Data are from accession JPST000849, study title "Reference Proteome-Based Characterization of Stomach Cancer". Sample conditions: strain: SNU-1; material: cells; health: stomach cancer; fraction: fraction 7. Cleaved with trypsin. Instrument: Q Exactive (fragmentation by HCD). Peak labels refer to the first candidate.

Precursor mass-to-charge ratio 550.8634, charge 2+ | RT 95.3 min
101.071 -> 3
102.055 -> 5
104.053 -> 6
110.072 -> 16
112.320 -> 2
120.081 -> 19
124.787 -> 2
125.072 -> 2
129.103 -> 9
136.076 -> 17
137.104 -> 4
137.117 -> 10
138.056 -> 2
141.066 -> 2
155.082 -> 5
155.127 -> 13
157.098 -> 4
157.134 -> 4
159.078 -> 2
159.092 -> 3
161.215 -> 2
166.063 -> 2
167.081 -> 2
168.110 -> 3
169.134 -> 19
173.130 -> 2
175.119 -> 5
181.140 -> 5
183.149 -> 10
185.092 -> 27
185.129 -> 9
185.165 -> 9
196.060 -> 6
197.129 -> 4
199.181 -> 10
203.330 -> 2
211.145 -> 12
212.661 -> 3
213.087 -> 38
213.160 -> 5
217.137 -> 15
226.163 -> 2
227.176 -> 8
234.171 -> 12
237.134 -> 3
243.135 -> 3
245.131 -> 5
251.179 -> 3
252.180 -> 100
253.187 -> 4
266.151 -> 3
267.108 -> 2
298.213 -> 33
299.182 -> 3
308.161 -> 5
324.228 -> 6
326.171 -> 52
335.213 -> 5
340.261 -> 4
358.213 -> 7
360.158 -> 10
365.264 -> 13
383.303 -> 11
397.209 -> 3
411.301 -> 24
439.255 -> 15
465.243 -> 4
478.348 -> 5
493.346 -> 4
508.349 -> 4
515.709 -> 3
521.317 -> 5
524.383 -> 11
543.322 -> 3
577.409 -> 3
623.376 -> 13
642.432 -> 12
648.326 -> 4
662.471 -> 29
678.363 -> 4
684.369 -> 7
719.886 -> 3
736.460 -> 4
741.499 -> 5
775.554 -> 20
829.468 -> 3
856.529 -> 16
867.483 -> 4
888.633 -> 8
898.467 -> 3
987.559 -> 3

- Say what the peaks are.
  y1	155.13
y2	252.18
y3	365.26
y4	478.35
y6	662.47
y7	775.55
y8	888.63
y9(2+)	493.35
b2	213.09
b3	326.17
b4	439.26
b6	623.38
b7	736.46
y1-H2O	137.12
y2-H2O	234.17
b3-H2O	308.16
a2	185.09
int. LA-CO	157.13
int. PL-CO	183.15
int. LA	185.13
int. LL-CO	199.18
int. PL	211.15
int. LL	227.18
int. LLA	298.21
int. PLL	324.23
int. LLL	340.26
int. PLLLA	508.35

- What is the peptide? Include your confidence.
  DPLLLAIIPK(+8) (prob. 99%)

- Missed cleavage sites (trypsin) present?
  Missed sites: 0.